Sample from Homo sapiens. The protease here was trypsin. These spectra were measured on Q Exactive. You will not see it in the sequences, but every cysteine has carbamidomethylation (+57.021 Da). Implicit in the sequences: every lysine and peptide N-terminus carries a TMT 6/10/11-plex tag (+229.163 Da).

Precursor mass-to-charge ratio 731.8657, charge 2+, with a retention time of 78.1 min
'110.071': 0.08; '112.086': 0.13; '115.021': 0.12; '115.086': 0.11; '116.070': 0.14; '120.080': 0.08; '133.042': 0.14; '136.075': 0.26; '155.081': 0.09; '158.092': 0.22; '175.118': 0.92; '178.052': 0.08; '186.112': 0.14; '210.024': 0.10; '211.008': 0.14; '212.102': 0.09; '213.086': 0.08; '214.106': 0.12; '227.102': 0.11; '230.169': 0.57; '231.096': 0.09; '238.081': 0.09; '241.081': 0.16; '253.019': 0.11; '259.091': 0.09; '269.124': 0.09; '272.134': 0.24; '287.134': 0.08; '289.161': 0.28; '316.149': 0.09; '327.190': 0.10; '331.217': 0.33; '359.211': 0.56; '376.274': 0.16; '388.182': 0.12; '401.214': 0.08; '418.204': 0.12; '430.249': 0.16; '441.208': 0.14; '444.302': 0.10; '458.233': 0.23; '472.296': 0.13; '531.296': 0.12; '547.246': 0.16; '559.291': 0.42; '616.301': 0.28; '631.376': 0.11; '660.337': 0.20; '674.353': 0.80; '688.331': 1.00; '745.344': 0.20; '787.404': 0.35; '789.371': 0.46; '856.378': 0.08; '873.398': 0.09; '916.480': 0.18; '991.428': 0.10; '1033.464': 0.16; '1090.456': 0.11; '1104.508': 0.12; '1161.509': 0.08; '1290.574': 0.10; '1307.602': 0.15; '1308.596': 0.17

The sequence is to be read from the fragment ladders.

Neutral mass 1461.717 Da (precursor m/z 731.8657, 2+).

y series (read from the C-terminus; start 19.018, water plus a proton):
y1 175.118: +156.100 = R
y2 289.161: +114.043 = N
y3 418.204: +129.043 = E
y4 547.246: +129.042 = E
y6 789.371: +242.125 = possibly E + L/I (order not shown)
y8 991.428: +202.057 = possibly D + S (order not shown)
y9 1104.508: +113.080 = L/I
From the final y ion to the full peptide (MH+): 358.22 = E with the terminal +229.16

Here is the b series, read from the N-terminus and starting from a proton (1.007):
b1 359.211: +358.204 = E with the terminal +229.16
b2 472.296: +113.085 = L/I
b4 674.353: +202.057 = possibly D + S (order not shown)
b6 916.480: +242.127 = possibly E + L/I (order not shown)

That gives EL[202.057 Da][242.127 Da]EENR; these steps do not settle the rest. L is written for L/I.

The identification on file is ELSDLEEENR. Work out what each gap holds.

Gap 202.057 -> SD (202.059)
Gap 242.127 -> LE (242.127)
Calculated mass 1461.715 Da; observed 1461.717 Da.

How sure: very high, 99%
What each peak is:
immonium R-NH3 112.086
y1-NH3+ 158.092
y1+ 175.118
intact tag 230.169
y2-NH3+ 272.134
y2+ 289.161
int. LSD 316.149
a1+ 331.217
b1+ 359.211
y3+ 418.204
a2+ 444.302
b2+ 472.296
y4+ 547.246
b4+ 674.353
y6+ 789.371
b6+ 916.480
y8+ 991.428
y9+ 1104.508
Another precursor seems to contribute: EAEEVMDAGCQESAGPER/3 at m/z 731.99, with y3+ 401.214, b2+ 430.249, y4+ 458.233, b3+ 559.291, y6+ 616.301, b4+ 688.331, y7+ 745.344, b5+ 787.404, y8+ 873.398, b7+ 1033.464, y10+ 1090.456